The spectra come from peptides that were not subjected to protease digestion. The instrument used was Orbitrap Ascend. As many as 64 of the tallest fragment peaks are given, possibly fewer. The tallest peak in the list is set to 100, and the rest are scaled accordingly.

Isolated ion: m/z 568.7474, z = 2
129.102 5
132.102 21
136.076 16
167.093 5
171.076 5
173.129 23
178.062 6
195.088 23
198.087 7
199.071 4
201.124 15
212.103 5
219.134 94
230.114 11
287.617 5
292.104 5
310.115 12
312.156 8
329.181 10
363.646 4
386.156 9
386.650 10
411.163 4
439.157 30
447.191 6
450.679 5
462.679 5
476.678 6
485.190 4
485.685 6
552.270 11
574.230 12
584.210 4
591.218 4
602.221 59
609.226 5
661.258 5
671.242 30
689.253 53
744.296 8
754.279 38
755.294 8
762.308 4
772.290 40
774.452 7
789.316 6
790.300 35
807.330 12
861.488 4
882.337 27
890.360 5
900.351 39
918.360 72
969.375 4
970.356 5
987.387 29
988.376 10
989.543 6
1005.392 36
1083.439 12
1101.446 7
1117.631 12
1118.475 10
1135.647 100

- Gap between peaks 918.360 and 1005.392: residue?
  The separation is 87.032, consistent with serine (S) at residue mass 87.032.

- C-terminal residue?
  Leucine or isoleucine, i.e. L/I.

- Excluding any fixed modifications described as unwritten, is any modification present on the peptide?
  Nope.

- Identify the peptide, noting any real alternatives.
  #1 GHDEYSTQSL - near certain, 99%

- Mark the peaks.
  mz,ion
132.10,y1
219.13,y2
195.09,b2
310.12,b3
439.16,b4
602.22,b5
689.25,b6
790.30,b7
918.36,b8
1005.39,b9
201.12,y2-H2O
329.18,y3-H2O
292.10,b3-H2O
584.21,b5-H2O
671.24,b6-H2O
772.29,b7-H2O
386.65,b7-H2O++
900.35,b8-H2O
450.68,b8-H2O++
987.39,b9-H2O
167.09,a2
411.16,a4
574.23,a5
661.26,a6
762.31,a7
890.36,a8
212.10,int TQ-H2O
230.11,int TQ
136.08,immonium Y

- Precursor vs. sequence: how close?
  The mass error is +1.8 ppm, as the calculated m/z is 568.7464.